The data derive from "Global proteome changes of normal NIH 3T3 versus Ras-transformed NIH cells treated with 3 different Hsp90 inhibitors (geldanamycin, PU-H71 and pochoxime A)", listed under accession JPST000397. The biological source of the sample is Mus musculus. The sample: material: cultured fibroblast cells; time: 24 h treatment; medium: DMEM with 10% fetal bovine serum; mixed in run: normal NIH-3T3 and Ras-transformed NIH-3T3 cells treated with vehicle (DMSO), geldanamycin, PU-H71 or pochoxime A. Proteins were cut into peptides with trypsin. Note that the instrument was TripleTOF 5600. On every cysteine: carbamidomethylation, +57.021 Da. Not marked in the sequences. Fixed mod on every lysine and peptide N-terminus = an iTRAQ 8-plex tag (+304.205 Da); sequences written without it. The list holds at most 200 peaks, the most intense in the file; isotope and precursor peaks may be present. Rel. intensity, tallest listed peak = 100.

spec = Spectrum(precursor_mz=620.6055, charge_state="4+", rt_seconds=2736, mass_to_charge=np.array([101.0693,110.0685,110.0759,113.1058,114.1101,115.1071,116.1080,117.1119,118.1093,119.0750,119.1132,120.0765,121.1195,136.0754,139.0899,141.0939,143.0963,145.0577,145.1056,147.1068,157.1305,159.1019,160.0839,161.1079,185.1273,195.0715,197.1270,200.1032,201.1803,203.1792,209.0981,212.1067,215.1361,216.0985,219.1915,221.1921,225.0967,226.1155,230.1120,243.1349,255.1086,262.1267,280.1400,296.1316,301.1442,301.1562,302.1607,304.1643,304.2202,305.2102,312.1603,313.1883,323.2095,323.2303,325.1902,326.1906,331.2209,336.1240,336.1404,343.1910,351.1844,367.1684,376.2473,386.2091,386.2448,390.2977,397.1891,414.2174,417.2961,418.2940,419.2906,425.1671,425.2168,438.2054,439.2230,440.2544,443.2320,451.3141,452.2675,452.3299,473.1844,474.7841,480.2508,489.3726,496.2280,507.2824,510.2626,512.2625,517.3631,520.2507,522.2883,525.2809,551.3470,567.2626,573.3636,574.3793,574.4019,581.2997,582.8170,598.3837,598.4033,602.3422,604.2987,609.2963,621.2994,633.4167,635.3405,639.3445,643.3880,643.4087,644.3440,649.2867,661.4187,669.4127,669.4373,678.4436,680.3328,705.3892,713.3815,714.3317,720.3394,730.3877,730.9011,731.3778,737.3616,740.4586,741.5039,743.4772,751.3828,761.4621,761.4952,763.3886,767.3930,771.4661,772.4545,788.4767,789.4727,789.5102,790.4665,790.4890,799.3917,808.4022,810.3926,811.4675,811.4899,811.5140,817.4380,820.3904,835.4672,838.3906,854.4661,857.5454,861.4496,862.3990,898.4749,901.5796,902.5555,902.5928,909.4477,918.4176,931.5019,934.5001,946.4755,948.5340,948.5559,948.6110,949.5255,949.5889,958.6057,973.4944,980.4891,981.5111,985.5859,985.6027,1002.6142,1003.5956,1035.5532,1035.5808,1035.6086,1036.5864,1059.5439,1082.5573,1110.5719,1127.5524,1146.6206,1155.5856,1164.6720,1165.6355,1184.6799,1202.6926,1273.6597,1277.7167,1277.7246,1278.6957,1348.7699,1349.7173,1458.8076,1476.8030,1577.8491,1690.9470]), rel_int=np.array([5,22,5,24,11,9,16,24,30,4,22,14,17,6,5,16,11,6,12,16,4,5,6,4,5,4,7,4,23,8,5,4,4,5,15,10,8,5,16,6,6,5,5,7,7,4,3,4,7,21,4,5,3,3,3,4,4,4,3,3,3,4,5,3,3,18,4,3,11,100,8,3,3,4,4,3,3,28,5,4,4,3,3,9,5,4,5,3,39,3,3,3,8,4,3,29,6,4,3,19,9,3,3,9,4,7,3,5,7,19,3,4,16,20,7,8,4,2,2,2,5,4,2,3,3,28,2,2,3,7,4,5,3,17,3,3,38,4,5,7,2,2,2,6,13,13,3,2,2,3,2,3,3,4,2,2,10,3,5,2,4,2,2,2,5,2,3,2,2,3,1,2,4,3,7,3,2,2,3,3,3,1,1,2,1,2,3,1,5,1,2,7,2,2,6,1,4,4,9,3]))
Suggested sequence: LVGSQLTQALESHAAAFK, firm
PTMs: only the fixed ones | Error: -5.1 ppm | Bond coverage: 17 of 17 | Protein: Mannosyl-oligosaccharide glucosidase (Mogs, Q80UM7) | Residues: 349-366 | Species: Mus musculus | Measured neutral mass: 2478.393 Da | Order not fixed by the main ion series: none
Ions assigned:
* 418.29 = b1
* 517.36 = b2
* 789.47 = b5
* 118.11 = tag reporter
* 574.38 = b3
* 451.31 = y1
* 740.46 = y4
* 117.11 = tag reporter
* 113.11 = tag reporter
* 119.11 = tag reporter
* 110.07 = immonium H
* 305.21 = cleaved tag
* 669.41 = y3
* 643.41 = b4-H2O
* 598.38 = y2
* 390.30 = a1
* 121.12 = tag reporter
* 771.47 = b5-H2O
* 230.11 = int. TQ
* 116.11 = tag reporter
* 661.42 = b4
* 811.49 = y5
* 114.11 = tag reporter
* 902.56 = b6
* 489.37 = a2
* 115.11 = tag reporter
* 1577.85 = y12
* 225.10 = int. SH
* 296.13 = int. SHA
* 1277.72 = y9
* 633.42 = a4
* 197.13 = int. LT-H2O
* 1348.77 = y10
* 243.13 = int. LE
* 280.14 = int. HAA
* 948.56 = y6
* 1184.68 = b9-H2O
* 101.07 = immonium Q
* 185.13 = int. AL
* 216.10 = int. SQ
* 215.14 = int. LT
* 200.10 = int. QA
* 367.17 = int. SHAA
* 1476.80 = y11
* 1458.81 = y11-H2O
* 985.59 = b7-H2O
* 730.39 = y11-NH3^2+
* 772.45 = b5-NH3
* 973.49 = y16-NH3^2+
* 1690.95 = y13
* 1003.60 = b7
* 474.78 = y6^2+
* 582.82 = y8^2+
* 1035.58 = y7
* 1146.62 = y8-H2O
* 1202.69 = b9